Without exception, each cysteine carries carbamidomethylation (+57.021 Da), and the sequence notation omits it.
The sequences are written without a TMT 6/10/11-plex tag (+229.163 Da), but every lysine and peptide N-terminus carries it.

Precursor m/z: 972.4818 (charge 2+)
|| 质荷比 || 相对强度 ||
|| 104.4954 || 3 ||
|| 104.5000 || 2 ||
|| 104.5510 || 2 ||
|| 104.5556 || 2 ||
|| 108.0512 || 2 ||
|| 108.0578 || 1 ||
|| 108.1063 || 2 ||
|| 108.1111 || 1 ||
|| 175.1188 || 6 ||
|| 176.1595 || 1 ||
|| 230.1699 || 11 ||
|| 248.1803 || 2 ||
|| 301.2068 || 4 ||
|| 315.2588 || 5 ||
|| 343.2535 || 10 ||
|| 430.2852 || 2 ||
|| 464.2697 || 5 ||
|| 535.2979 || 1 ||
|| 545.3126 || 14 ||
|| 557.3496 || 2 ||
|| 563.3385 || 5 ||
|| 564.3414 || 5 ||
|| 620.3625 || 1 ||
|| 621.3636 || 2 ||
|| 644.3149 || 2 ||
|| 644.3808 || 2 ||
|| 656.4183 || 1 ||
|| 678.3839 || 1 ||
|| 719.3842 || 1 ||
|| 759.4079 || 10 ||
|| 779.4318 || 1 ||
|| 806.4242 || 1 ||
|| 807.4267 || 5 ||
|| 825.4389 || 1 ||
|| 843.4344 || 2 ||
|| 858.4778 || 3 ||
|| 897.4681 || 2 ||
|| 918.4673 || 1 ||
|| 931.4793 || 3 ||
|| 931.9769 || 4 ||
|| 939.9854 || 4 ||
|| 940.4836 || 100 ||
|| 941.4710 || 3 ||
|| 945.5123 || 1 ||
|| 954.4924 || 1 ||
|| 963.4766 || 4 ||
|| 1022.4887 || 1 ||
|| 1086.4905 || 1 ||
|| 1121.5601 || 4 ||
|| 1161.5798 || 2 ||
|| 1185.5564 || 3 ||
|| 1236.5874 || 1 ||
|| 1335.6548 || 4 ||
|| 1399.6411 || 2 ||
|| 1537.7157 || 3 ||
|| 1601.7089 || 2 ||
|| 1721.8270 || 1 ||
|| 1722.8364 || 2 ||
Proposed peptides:
1. ISDVDVSSEM(ox)TNFVR [secure]
Mods: oxidation on M10
Chemical formula: C79[13C]4H135N20[15N]O30S
Calculated mass: 1942.9509 Da
Matched intensity: 71%
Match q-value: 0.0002
Order not shown by the fragments: S8-E9, M10-T11, N12-V14
Ion assignments: 175.1188 (y1), 535.2979 (y4), 1086.4905 (y9), 1185.5564 (y10), 1399.6411 (y12), 1601.7089 (y14), 343.2535 (b1), 430.2852 (b2), 545.3126 (b3), 644.3808 (b4), 759.4079 (b5), 858.4778 (b6), 945.5123 (b7), 1161.5798 (b9), 719.3842 (y6-CH4SO), 1022.4887 (y9-CH4SO), 1121.5601 (y10-CH4SO), 1236.5874 (y11-CH4SO), 1335.6548 (y12-CH4SO), 1537.7157 (y14-CH4SO), 315.2588 (a1), 940.4836 (prec-CH4SO^2+), 963.4766 (prec-H2O^2+), 230.1699 (tag ion)

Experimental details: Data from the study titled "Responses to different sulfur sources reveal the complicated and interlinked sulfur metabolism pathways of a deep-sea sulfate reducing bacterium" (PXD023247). Species of origin: Oceanidesulfovibrio marinus. The sample: run type: fraction series; strain: CS1; material: cells. Enzyme: trypsin. Mass spectrometer Q Exactive Plus, fragmentation HCD.